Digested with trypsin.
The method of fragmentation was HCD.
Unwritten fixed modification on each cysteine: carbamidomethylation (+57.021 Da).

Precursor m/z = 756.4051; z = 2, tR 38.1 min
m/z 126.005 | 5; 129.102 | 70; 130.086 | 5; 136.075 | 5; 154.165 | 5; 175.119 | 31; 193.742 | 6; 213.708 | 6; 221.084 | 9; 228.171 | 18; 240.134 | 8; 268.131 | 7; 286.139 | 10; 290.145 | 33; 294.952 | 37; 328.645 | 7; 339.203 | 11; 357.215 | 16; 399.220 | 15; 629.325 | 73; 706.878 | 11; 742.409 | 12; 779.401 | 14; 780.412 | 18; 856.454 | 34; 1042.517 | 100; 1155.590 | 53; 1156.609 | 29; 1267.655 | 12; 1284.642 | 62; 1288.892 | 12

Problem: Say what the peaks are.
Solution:
175.119  y1
228.171  b2
290.145  y2
339.203  b3-H2O
357.215  b3
629.325  y5
706.878  y12++
742.409  y6
856.454  y7
1042.517  y9
1155.590  y10
1284.642  y11

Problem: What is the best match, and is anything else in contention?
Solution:
#1 VKELGENLPIEDR - firm

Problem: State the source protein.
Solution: Serine/threonine-protein phosphatase 2A 65 kDa regulatory subunit A beta isoform (PPP2R1B, P30154), residues 318 to 330.

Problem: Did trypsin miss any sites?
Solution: Number missed: 1, directly after K2.

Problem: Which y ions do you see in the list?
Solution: y1, y2, y5, y6, y7, y9, y10, y11 and y12.